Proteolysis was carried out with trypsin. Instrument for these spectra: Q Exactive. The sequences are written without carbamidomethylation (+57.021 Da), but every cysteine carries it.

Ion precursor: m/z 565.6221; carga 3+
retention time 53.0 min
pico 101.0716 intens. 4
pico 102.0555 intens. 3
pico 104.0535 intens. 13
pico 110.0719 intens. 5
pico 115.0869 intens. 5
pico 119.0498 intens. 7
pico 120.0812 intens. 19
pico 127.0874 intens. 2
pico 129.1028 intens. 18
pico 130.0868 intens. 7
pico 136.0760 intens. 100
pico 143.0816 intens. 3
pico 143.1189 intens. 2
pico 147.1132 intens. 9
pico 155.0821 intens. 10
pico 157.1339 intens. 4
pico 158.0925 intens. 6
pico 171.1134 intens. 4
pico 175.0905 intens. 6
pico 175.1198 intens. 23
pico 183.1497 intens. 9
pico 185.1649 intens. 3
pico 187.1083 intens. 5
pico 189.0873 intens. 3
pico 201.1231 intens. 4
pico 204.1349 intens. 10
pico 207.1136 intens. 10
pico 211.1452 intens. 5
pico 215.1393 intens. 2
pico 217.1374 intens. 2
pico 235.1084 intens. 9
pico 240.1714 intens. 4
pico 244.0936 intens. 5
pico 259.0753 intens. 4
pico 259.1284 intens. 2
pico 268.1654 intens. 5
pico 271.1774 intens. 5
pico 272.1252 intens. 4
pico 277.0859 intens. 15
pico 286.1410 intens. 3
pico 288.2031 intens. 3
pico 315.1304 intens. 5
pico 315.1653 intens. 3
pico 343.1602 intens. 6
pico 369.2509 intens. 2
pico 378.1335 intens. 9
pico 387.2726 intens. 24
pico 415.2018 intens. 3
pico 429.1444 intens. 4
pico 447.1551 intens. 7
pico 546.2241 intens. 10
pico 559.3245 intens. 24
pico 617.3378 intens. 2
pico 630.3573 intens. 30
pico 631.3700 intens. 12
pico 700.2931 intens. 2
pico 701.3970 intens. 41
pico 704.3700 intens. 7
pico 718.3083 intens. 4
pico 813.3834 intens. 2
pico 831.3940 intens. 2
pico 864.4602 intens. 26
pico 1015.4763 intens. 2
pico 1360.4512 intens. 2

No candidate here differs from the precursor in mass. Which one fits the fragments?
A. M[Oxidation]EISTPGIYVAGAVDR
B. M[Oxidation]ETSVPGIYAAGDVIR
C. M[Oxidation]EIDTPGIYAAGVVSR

The answer is B, M[Oxidation]ETSVPGIYAAGDVIR.

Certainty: 99%
Peak annotations: Imm-Y = 136.08; y7 = 701.40; y6 = 630.36; y8 = 864.46; y3 = 387.27; y5 = 559.32; y1 = 175.12; b2 = 277.09; Imm-M = 104.05; internal-YA-CO = 207.11; b5-H2O = 546.22; internal-PG = 155.08; internal-YA = 235.11; b3 = 378.13; b4-H2O = 447.16; internal-AGDV = 343.16; y1-NH3 = 158.09; y2-NH3 = 271.18; internal-SV = 187.11; internal-AA-CO = 115.09; internal-PGI = 268.17; internal-AGD = 244.09; internal-AAGD = 315.13; b7 = 718.31; internal-GDV = 272.13; b2-H2O = 259.08; internal-GI = 171.11; internal-AA = 143.08; internal-TS = 189.09; y2 = 288.20; Imm-E = 102.06; internal-PG-CO = 127.09; b8-H2O = 813.38; b7-H2O = 700.29; internal-GI-CO = 143.12; b8 = 831.39